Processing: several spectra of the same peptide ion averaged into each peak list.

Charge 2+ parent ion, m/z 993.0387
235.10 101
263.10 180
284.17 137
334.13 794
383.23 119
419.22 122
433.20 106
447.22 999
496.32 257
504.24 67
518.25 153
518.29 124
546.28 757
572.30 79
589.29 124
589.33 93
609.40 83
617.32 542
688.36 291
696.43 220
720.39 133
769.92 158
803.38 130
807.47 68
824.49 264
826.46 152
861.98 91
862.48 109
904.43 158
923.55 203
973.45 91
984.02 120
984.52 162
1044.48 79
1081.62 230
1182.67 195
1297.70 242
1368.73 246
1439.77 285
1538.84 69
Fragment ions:
284.17  y2 +HK
383.23  y3 +V
496.32  y4 +L
609.40  y5 +I
696.43  y6 +S
824.49  y7 +Q
923.55  y8 +V
1081.62  y10 +SA
1182.67  y11 +T
1297.70  y12 +D
1368.73  y13 +A
1439.77  y14 +A
720.39  y14^2+
1538.84  y15 +V
769.92  y15^2+
826.46  y16^2+ +L
861.98  y17^2+ +A
263.10  b2 +DF
334.13  b3 +A
447.22  b4 +L
546.28  b5 +V
617.32  b6 +A
688.36  b7 +A
803.38  b8 +D
904.43  b9 +T
807.47  y7-NH3
973.45  b10-H2O
1044.48  b11-H2O
235.10  a2
419.22  a4
518.29  a5
589.33  a6
984.02  prec-H2O^2+
984.52  prec-NH3^2+
862.48  y17^2+ M+1
Sequence: DFALVAADTSAVQSILVHK [0.99]
Modified residues: none; Chemical formula: C89H145N23O28; Calculated monoisotopic mass: 1984.0629 Da; Bond coverage: 15 of 18

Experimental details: The sample was prepared from Zea mays. The peptide ions were fragmented by CID.